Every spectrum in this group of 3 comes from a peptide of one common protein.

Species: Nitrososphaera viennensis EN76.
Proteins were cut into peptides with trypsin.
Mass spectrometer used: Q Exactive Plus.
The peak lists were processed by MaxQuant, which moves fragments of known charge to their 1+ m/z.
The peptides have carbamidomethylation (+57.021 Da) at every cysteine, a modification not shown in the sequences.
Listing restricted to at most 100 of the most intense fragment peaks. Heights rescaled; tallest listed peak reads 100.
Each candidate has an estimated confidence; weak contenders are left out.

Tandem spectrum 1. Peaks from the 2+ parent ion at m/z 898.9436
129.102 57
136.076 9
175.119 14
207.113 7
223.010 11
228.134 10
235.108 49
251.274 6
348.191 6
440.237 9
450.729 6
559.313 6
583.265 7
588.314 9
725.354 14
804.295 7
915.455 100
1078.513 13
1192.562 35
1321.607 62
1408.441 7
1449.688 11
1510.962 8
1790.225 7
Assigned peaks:
- y1 +R, 175.119
- y8, 915.455
- y9 +Y, 1078.513
- y10 +N, 1192.562
- y11 +E, 1321.607
- y12 +K, 1449.688
- y12++, 725.354
- b2 +SF, 235.108
- b3 +I, 348.191
- a2, 207.113
- LN internal, 228.134
- imm(Y), 136.076
Assignment: SFIKENYPEATLNDR (0.99)

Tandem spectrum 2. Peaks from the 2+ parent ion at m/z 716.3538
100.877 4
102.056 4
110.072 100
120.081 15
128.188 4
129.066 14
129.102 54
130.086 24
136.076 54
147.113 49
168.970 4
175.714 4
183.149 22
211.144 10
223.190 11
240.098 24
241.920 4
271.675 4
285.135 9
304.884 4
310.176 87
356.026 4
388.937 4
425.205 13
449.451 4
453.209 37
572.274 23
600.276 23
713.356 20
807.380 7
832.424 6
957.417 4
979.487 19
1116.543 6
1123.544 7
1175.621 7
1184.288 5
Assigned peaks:
- y1 +K, 147.113
- y2 +Y, 310.176
- y3 +D, 425.205
- y4 +F, 572.274
- y6 +LF, 832.424
- y7 +F, 979.487
- y8 +H, 1116.543
- b4, 453.209
- b5 +F, 600.276
- b6 +L, 713.356
- y1-H2O, 129.102
- y1-NH3, 130.086
- HF internal, 285.135
- imm(H), 110.072
- imm(F), 120.081
- imm(Y), 136.076
Assignment: DSIHFLFFDYK (0.99)

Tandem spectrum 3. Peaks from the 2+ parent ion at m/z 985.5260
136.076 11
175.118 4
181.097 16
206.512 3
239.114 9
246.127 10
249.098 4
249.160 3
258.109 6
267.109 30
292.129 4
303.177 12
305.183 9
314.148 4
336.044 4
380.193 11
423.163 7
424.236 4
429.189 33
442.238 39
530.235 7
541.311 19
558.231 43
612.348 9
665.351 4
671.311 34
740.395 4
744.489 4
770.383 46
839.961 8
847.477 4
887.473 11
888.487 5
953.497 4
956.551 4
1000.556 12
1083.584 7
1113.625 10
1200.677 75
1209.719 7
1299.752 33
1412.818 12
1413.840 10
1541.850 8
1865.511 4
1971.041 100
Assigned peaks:
- y3 +TGK, 305.183
- y4 +H, 442.238
- y5 +V, 541.311
- y6 +A, 612.348
- y7 +Q, 740.395
- y8 +F, 887.473
- y9 +L, 1000.556
- y10 +I, 1113.625
- y11 +S, 1200.677
- y12 +V, 1299.752
- y13 +L, 1412.818
- y14 +E, 1541.850
- y15++ +H, 839.961
- b2 +YQ, 292.129
- b3 +H, 429.189
- b4 +E, 558.231
- b5 +L, 671.311
- b6 +V, 770.383
- b9 +SIL, 1083.584
- y4-H2O, 424.236
- a4, 530.235
- HT internal, 239.114
- HE-H2O internal, 249.098
- HE internal, 267.109
- HEL internal, 380.193
- imm(Y), 136.076
Assignment: YQHELVSILFQAVHTGK (0.99)

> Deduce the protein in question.
Helicase domain protein (NVIE_009160, A0A060HNJ9).

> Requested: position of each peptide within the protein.
SFIKENYPEATLNDR (377-391), DSIHFLFFDYK (819-829), YQHELVSILFQAVHTGK (898-914).

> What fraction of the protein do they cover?
Out of 1004 residues, 43; that is 4%.